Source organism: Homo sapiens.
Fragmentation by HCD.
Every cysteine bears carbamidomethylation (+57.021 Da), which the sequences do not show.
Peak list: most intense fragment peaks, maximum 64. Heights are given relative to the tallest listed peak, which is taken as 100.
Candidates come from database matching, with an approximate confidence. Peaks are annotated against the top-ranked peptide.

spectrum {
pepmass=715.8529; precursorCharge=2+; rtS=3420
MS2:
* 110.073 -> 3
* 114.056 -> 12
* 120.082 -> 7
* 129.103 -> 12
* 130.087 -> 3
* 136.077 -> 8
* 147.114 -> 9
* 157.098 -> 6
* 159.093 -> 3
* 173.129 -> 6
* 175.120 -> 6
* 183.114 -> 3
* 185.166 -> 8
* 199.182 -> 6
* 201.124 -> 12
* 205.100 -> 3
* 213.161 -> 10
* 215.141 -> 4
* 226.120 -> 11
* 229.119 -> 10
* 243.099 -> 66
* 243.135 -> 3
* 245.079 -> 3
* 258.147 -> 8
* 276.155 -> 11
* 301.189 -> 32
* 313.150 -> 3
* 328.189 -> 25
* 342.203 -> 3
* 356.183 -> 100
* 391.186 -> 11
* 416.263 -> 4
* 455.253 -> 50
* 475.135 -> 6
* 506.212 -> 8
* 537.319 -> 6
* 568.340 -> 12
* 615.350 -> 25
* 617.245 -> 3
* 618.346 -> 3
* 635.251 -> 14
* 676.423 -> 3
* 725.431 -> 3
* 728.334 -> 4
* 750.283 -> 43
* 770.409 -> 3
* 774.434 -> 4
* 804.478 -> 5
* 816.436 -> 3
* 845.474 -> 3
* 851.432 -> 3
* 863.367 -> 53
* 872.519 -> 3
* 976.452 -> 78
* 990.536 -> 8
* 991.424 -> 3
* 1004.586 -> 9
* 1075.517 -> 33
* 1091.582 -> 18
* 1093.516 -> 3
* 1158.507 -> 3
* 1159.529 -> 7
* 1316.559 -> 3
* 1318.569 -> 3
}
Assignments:
mz,ion
147.114,y1 +K
276.155,y2 +E
391.186,y3 +D
506.212,y4 +D
635.251,y5 +E
750.283,y6 +D
863.367,y7 +I
976.452,y8 +L
1075.517,y9 +V
114.056,b1 +[Acetyl]-A
243.099,b2 +E
356.183,b3 +L
455.253,b4 +V
568.340,b5 +L
129.103,y1-H2O
130.087,y1-NH3
258.147,y2-H2O
617.245,y5-H2O
328.189,a3
185.166,internal-LV-CO
201.124,internal-ID-CO
213.161,internal-LV
215.141,internal-EL-CO
229.119,internal-ID
243.135,internal-EL
245.079,internal-DE
342.203,internal-ELV
475.135,internal-DEDD
Putative peptide: [Acetyl]-AELVLIDEDDEK [firm]
Modifications: acetylation on the N-terminus; Molecular formula: C61H99N13O26; Precursor mass error: +6.2 ppm; Matched intensity: 73%; Backbone bonds with an ion: 11 of 11; Residues whose order the peaks leave open: none